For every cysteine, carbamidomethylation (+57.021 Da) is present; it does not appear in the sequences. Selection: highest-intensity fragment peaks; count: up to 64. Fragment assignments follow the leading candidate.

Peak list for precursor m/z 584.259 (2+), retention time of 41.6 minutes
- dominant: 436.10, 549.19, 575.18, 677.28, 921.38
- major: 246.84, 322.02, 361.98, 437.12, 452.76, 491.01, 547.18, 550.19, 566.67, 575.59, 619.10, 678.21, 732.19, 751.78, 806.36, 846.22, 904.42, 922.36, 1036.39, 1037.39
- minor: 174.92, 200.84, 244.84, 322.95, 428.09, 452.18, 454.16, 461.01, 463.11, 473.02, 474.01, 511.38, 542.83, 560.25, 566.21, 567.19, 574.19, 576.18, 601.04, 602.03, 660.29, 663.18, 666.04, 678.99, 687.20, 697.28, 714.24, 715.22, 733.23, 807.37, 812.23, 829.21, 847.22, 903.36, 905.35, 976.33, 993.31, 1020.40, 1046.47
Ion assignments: y(1) = 174.92, y(2) = 322.02, y(3) = 436.10, y(4) = 549.19, y(5) = 677.28, y(6) = 806.36, y(7) = 921.38, y(8) = 1036.39, b(2) = 246.84, b(3) = 361.98, b(4) = 491.01, b(5) = 619.10, b(6) = 732.19, b(7) = 846.22, b(8) = 993.31, y(5)-NH3 = 660.29, y(7)-H2O = 903.36, y(7)-H2O++ = 452.18, b(4)-H2O = 473.02, b(5)-H2O = 601.04, b(6)-H2O = 714.24, b(6)-NH3 = 715.22, b(7)-NH3 = 829.21, b(8)-NH3 = 976.33, a(4) = 463.11, precursor-H2O++ = 575.18, y(3) M+1 = 437.12, y(4) M+1 = 550.19, y(5) M+1 = 678.21, b(6) M+1 = 733.23, y(6) M+1 = 807.37, b(7) M+1 = 847.22, y(7) M+1 = 922.36, y(8) M+1 = 1037.39
ID: MDDEQLNFR
Match confidence: firm, 99%
Modifications: none; Chemical formula: C48H74N14O18S; Precursor neutral mass: 1166.503 Da; Residues the ladder does not order: none

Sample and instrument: Species of origin: Rhizobium cf. leguminosarum. Protein digestion was performed with trypsin. Instrument: LTQ Orbitrap Elite (fragmentation by CID). MS2 resolution: low (0.5 m/z tolerance).